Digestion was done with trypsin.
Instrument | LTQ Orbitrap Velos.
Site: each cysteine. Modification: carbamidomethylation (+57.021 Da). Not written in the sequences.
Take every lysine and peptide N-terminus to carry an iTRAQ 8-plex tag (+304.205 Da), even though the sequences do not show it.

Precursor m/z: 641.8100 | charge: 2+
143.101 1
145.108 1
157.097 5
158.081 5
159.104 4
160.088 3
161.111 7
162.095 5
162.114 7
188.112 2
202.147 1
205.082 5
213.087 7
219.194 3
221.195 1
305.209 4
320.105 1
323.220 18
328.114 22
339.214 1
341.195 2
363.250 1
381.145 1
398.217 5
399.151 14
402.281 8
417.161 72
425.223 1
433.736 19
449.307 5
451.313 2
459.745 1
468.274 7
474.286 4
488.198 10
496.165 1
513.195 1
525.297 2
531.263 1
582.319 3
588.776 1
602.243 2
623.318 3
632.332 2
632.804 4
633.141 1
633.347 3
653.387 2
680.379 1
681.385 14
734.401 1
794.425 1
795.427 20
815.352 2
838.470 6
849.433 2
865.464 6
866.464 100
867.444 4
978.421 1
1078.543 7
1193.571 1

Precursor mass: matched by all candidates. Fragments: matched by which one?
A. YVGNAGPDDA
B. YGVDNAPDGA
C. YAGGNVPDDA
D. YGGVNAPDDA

Option D: YGGVNAPDDA. The b and y ions that match come to 8 for A, 4 for B, 8 for C and 14 for D.

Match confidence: 0.99
Assignments: 157.097 is int GV, 205.082 is y2, 213.087 is int PD, 320.105 is y3, 328.114 is int PDD, 399.151 is y4-H2O, 417.161 is y4, 468.274 is b1, 488.198 is y5, 525.297 is b2, 582.319 is b3, 602.243 is y6, 632.804 is precursor-H2O 2+, 653.387 is a4, 681.385 is b4, 795.427 is b5, 815.352 is y9, 838.470 is a6, 849.433 is b6-NH3, 866.464 is b6, 1078.543 is b8, 1193.571 is b9